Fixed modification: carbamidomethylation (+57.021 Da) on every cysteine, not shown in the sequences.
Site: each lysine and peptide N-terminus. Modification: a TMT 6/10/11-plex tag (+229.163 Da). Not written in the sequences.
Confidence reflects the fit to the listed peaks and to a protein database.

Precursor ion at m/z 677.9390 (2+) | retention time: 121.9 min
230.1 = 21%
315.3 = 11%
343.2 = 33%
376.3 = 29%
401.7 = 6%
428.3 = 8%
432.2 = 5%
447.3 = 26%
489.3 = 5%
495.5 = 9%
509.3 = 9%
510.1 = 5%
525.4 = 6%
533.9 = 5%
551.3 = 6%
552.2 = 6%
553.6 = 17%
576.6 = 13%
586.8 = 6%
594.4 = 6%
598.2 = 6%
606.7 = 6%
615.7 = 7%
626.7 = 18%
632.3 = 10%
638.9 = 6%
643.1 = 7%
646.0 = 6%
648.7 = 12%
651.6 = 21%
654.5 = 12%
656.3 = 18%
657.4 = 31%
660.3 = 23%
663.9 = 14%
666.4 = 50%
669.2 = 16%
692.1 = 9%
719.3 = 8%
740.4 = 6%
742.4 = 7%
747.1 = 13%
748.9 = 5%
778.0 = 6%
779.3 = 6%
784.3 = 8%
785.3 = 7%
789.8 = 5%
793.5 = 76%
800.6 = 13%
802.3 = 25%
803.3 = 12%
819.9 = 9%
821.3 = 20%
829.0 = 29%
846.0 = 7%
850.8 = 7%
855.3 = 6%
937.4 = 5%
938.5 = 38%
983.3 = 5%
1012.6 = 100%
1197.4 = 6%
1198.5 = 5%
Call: LPLPESLK (0.98)
Mods: only the fixed ones; Molecular formula: C58[13C]8H113N11[15N]2O16; Calculated mass: 1353.8637 Da; Mass error: -0.2 ppm; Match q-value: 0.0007; Protein: Protein-L-isoaspartate O-methyltransferase domain-containing protein 1 (PCMTD1, Q96MG8); Position in protein: 341-348; Organism: Homo sapiens; Observed mass: 1353.863 Da; Residues whose order the peaks leave open: P2-L3, P4-E5
Fragment assignments: [(315.3, "a1"), (343.2, "b1"), (376.3, "y1"), (401.7, "y5++"), (489.3, "y2"), (525.4, "a3"), (553.6, "b3"), (576.6, "y3"), (669.2, "p-H2O++"), (779.3, "b5"), (802.3, "y5"), (803.3, "y5 isotope"), (1012.6, "y7")]

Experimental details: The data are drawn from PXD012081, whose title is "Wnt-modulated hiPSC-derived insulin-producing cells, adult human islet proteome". The sample was taken from Homo sapiens. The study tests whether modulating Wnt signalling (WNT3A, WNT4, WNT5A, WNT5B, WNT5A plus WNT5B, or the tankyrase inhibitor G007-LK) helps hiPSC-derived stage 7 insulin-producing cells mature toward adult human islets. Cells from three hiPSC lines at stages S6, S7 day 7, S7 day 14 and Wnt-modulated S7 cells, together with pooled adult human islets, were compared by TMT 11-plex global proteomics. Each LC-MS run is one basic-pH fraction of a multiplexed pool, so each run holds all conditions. Digestion was done with trypsin. The spectra come from Orbitrap Fusion, and fragmentation was by CID. Low-resolution MS/MS; allow 0.5 m/z on fragment masses.